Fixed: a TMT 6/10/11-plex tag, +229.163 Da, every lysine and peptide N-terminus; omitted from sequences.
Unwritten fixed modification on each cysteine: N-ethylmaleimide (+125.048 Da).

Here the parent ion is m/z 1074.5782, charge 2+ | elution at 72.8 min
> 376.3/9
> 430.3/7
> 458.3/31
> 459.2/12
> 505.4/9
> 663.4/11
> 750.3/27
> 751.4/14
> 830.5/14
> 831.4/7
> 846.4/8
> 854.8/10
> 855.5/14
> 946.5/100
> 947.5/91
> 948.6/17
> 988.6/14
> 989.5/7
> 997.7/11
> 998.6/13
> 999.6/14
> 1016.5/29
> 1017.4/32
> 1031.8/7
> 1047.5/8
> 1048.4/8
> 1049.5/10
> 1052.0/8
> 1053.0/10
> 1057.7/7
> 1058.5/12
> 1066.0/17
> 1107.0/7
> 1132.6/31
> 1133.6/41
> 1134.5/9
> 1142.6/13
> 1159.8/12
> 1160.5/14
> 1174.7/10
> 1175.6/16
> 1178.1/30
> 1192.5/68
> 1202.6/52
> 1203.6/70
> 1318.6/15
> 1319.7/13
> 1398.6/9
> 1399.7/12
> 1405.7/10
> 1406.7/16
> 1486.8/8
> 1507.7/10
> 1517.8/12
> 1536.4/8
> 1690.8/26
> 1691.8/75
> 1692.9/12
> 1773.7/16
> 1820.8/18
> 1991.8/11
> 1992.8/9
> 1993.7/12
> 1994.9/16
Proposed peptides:
  VEPSTSWWPVSSAEK, 0.99
Molecular formula: C93[13C]8H152N20[15N]2O29; Matched intensity: 33%; Bonds covered: 9 of 14; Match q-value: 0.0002; Protein's organism: Mus musculus; Order not shown by the fragments: V1-E2, P3-T5, P9-V10, S12-A13
Interpreted peaks: y1 376.3, y2 505.4, y4 663.4, y5 750.3, y7 946.5, y8 1132.6, y9 1318.6, y10 1405.7, y13 1690.8, b2 458.3, b6 830.5, b7 1016.5, b8 1202.6, b10 1398.6, a2 430.3, b2 iso1 459.2, y5 iso1 751.4, y9 iso1 1319.7

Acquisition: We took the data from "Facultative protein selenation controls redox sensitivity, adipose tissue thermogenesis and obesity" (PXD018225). Species of origin: Mus musculus. Digestion protease: trypsin. Run on LTQ Orbitrap Velos, fragmented with CID. Low-resolution MS/MS; allow 0.5 m/z on fragment masses.